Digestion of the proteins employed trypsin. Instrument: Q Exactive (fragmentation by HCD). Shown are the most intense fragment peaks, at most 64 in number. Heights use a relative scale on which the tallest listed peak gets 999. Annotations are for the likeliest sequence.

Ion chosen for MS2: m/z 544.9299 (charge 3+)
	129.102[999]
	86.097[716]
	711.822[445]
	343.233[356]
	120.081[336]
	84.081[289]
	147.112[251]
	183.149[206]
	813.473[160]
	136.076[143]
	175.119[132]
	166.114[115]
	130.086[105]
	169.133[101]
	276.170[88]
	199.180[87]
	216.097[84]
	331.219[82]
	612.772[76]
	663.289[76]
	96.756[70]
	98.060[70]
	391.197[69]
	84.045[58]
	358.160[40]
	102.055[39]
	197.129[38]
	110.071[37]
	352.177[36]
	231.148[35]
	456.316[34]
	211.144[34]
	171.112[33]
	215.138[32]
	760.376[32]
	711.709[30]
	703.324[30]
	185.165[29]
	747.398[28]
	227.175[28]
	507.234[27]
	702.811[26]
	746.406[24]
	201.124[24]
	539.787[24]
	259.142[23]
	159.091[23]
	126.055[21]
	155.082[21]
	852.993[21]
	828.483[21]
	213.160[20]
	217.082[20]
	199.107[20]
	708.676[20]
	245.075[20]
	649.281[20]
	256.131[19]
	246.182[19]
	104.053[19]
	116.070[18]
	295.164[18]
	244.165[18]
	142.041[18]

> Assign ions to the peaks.
imm(L/I) (86.10), y11++ (711.82), a2 (183.15), imm(Y) (136.08), y1 (175.12), y2++ (166.11), y2 (331.22), y9++ (612.77), y10++ (663.29), imm(E-H2O) (84.05), imm(E) (102.06), y5++ (352.18), b2 (211.14), y12+++ (507.23), y11-H2O++ (702.81), imm(W) (159.09), internal PTG (256.13)

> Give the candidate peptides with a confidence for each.
#1 LPPTGYWDEQDRR - confident
Further peaks fit a co-eluting peptide: FKDEIIPVK/2 at m/z 544.82, with y1 (147.11), y2 (246.18), b2 (276.17), y3 (343.23), b3 (391.20), y4 (456.32), b6 (746.41), y7 (813.47)